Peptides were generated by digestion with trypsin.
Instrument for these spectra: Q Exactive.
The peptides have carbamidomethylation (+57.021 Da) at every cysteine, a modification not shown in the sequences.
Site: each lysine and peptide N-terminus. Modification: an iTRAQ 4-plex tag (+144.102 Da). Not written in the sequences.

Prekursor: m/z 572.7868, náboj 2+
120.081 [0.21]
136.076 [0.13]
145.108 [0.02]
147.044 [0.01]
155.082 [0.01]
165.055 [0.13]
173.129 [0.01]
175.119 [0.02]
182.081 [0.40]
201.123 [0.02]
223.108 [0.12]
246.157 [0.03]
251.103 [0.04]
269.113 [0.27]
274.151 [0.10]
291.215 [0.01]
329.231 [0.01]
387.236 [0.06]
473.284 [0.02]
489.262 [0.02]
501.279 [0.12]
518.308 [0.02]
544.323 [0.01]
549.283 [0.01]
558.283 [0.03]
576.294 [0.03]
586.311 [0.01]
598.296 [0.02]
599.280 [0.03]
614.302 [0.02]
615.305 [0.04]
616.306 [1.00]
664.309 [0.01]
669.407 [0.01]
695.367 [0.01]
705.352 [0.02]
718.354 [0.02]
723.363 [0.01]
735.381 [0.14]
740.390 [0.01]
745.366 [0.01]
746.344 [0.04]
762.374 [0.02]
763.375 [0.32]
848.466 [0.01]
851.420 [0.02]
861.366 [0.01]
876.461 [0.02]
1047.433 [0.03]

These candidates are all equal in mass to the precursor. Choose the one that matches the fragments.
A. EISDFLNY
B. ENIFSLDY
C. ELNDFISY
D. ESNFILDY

It's C: ELNDFISY.

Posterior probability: 99%
What each peak is:
  182.081 y1
  269.113 y2
  274.151 b1
  387.236 b2
  501.279 b3
  616.306 b4
  763.375 b5
  876.461 b6
  251.103 y2-H2O
  598.296 b4-H2O
  599.280 b4-NH3
  745.366 b5-H2O
  746.344 b5-NH3
  246.157 a1
  473.284 a3
  735.381 a5
  848.466 a6
  173.129 internal-IS-CO
  201.123 internal-IS
  120.081 Imm-F
  136.076 Imm-Y
  145.108 whole tag